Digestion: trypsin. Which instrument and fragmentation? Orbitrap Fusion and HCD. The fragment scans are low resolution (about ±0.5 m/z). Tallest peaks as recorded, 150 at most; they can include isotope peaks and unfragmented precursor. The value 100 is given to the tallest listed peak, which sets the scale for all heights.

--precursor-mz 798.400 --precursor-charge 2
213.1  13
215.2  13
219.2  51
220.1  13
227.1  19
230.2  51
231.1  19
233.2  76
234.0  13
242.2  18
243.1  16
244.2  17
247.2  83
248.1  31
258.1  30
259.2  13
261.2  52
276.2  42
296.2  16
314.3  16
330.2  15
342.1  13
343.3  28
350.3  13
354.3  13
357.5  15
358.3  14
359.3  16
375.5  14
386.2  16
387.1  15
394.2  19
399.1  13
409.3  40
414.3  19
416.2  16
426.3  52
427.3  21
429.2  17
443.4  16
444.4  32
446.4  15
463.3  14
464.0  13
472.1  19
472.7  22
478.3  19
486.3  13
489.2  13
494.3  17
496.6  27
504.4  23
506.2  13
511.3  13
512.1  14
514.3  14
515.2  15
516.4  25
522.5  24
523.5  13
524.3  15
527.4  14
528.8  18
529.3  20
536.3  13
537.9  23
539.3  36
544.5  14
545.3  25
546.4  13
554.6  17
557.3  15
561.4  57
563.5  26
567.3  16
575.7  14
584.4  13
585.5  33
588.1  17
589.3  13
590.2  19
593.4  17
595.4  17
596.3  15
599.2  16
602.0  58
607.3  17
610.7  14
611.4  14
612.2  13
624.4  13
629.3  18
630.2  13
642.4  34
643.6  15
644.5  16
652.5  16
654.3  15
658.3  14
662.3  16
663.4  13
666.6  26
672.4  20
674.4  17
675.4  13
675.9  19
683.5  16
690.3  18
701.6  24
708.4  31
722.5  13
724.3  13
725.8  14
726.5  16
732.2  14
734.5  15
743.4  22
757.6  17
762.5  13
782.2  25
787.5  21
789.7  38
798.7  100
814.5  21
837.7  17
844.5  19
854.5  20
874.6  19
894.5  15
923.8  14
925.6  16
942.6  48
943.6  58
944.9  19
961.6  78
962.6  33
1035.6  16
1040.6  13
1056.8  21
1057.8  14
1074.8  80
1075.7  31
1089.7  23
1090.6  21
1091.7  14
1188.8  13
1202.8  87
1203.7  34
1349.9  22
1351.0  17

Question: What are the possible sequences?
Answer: LFGKDPESSIQFVE (confidence 0.99)

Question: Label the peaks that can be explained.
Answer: 1202.8 (b11) | 247.2 (y2) | 1074.8 (b10) | 961.6 (b9) | 233.2 (a2) | 602.0 (b11++) | 943.6 (b9-H2O) | 561.4 (b5) | 261.2 (b2) | 789.7 (precursor-H2O++) | 1203.7 (b11 isotope) | 962.6 (b9 isotope) | 1075.7 (b10 isotope) | 504.4 (y4-H2O) | 787.5 (b7) | 394.2 (y3) | 1035.6 (y9) | 446.4 (b4) | 722.5 (y6)